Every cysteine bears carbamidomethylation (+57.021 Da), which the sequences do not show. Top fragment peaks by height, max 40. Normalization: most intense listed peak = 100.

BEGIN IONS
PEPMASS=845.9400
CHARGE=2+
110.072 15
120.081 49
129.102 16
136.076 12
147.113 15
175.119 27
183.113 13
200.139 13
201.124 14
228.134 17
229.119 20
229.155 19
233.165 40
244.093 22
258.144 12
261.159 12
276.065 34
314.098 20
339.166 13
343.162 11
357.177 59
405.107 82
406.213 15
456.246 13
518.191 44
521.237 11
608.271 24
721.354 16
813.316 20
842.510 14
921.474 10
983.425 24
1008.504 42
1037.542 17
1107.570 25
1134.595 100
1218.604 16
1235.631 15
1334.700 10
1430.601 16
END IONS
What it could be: {"LDQVQVSSLLSDMQK": "99%"}
Monoisotopic mass: 1689.8607 Da
Precursor mass error: +2.8 ppm
Matched intensity: 37%
Cleavages seen: 11 of 14
Neutral mass: 1689.865 Da
What each peak is: 129.102: y1-18, 147.113: y1, 201.124: a2, 229.119: b2, 258.144: y2-17, 339.166: b3-18, 343.162: int(DQV), 357.177: b3, 406.213: y3, 456.246: b4, 521.237: y4, 608.271: y5, 721.354: y6, 921.474: y8, 1008.504: y9, 1107.570: y10, 1218.604: y11-17, 1235.631: y11, 1334.700: y12

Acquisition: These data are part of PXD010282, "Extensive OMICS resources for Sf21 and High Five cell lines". Species in the dataset: Spodoptera frugiperda and Trichoplusia ni. Experimental condition: strain: Sf21; material: cells; extract: tryptic peptides, high pH reversed-phase prefractionated; method: MaxQuant Andromeda peak list, HCD FTMS. Peptides were produced with trypsin as the protease. Fragments with a clear isotope pattern were recalculated as singly charged ions.